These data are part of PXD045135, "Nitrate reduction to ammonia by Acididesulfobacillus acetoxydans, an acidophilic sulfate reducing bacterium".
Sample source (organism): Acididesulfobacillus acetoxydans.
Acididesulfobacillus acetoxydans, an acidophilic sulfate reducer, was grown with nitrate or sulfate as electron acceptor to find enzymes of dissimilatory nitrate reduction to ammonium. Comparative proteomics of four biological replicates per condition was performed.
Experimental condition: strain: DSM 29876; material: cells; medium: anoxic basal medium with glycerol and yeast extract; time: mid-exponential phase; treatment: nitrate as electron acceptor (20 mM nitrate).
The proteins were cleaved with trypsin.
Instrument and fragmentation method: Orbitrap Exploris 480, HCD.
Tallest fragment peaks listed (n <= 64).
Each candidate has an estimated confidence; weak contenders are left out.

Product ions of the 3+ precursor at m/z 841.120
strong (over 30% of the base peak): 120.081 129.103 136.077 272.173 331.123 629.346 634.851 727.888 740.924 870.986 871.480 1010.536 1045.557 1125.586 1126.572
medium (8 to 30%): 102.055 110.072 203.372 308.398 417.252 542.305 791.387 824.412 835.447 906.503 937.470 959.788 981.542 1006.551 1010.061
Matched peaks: 272.173 = y2, 634.851 = y10++, 1126.572 = y19++, 629.346 = b5, 1125.586 = b19++, 835.447 = precursor-NH3+++, 102.055 = immonium E
Top hit: LRLMDQGNPLDLLERELNEPR
ID confidence: 0.60
Other candidates: nothing close